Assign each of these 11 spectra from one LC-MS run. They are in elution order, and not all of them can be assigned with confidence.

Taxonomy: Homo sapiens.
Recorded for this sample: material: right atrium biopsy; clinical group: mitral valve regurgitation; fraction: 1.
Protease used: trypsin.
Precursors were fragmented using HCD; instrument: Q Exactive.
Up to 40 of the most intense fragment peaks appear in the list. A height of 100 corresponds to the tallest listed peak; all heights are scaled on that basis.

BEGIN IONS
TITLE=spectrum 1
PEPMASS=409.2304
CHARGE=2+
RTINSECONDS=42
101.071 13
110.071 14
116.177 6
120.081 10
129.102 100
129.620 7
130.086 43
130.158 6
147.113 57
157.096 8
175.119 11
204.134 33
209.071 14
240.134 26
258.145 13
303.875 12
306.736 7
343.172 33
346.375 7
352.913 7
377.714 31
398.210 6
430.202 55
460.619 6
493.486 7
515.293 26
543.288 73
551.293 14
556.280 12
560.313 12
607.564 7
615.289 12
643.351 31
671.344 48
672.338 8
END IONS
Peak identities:
147.113  y1
204.134  y2
560.313  y5
258.145  b2
543.288  b4
671.344  b6
129.102  y1-H2O
130.086  y1-NH3
240.134  b2-H2O
515.293  a4
643.351  a6
Best match: KEERAGK
Certainty: possible, 50%
Lower-ranked matches: RADSLQK - unlikely, 25%
More than one sequence is compatible with the scan.

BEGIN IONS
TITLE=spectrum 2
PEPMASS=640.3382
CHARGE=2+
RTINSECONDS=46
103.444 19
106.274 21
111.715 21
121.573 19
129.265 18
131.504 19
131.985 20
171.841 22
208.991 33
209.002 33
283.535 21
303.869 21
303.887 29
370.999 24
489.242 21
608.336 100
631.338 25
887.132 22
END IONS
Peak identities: none made
Best match: no confident match

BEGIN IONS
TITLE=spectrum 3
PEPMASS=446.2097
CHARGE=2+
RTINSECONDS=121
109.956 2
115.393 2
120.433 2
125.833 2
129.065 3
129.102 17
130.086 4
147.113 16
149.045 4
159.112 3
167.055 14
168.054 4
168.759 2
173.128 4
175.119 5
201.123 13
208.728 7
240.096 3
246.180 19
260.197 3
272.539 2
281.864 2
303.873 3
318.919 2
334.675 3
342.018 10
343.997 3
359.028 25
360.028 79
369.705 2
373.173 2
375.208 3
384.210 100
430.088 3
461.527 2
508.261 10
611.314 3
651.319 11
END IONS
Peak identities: none made
Best match: no peptide assigned

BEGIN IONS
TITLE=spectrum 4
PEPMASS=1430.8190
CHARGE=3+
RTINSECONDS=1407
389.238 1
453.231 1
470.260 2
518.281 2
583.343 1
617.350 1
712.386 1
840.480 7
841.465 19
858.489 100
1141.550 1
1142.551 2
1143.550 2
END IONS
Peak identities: none made
Best match: none found

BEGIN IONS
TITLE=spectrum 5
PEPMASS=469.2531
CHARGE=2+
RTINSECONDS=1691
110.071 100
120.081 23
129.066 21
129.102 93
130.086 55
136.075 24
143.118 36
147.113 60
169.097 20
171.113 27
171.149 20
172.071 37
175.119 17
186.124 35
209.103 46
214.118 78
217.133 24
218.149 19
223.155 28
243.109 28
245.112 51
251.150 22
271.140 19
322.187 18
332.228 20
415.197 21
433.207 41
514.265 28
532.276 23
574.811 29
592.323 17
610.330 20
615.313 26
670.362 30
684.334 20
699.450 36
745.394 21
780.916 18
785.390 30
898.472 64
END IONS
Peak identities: none made
Best match: unknown

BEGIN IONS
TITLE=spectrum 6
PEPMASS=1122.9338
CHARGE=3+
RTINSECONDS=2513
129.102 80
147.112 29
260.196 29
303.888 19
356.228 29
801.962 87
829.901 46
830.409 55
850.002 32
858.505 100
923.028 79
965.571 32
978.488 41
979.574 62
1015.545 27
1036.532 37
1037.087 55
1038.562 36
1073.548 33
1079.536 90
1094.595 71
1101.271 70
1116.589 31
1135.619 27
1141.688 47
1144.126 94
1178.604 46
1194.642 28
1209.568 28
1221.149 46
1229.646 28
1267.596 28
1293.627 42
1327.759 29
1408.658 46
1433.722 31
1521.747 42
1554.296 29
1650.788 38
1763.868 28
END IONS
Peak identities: none made
Best match: none found

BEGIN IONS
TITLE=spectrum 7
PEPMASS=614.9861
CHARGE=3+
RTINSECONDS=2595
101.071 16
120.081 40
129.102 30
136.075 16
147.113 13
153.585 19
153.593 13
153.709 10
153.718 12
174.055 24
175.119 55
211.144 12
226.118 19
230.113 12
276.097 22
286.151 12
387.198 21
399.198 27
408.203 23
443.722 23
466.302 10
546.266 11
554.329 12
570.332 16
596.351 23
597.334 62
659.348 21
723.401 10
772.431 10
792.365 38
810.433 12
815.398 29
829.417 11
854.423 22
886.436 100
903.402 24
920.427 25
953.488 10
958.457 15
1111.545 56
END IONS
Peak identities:
147.113  y1
792.365  y7
920.427  y8
466.302  b4
723.401  b6
810.433  b7
129.102  y1-H2O
903.402  y8-NH3
101.071  imm. Q
Best match: (-17.03)-QKLLEQSIQSAQETEK
Certainty: probable, 90%
Intensity explained: 19% | Source protein: Dystrophin (DMD, P11532) | Protein's organism: Homo sapiens | Order not fixed by the main ion series: Q1-L4, E5-Q6, S10-E15

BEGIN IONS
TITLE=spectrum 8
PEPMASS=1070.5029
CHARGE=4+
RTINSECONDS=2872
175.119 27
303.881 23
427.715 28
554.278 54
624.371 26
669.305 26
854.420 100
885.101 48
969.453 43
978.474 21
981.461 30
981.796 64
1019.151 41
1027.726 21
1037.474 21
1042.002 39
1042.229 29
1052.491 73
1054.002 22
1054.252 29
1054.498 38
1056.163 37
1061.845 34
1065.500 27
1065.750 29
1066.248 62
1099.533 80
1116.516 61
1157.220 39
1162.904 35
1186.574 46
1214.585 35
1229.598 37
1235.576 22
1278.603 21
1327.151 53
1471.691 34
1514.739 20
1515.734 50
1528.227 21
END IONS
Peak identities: none made
Best match: no confident match

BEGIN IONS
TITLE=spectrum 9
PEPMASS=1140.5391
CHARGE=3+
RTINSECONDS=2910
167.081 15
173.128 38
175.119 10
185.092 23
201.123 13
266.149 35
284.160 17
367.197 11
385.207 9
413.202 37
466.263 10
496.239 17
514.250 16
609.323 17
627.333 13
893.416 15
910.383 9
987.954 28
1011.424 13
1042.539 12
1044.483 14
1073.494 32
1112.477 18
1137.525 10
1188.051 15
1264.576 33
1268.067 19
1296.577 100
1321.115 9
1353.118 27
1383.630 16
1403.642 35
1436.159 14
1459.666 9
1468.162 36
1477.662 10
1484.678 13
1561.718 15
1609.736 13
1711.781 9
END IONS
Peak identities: none made
Best match: not identified

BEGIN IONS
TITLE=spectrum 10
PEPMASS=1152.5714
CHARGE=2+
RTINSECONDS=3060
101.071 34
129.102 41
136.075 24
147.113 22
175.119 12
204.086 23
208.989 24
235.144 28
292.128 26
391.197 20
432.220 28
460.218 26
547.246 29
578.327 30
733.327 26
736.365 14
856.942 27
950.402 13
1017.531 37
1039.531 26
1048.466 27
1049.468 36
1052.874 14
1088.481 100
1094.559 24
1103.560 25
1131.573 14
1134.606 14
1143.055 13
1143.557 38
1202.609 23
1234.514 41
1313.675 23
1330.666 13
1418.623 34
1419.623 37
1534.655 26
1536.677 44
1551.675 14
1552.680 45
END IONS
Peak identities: none made
Best match: no confident match

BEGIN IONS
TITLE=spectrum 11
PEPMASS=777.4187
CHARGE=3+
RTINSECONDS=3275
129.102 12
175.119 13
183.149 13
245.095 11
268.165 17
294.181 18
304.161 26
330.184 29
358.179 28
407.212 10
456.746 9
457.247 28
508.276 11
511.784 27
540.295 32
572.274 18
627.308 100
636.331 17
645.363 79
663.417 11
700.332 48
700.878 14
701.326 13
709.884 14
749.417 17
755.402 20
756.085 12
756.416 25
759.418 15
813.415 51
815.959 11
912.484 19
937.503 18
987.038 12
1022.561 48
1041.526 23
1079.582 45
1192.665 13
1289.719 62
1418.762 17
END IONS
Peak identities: none made
Best match: none found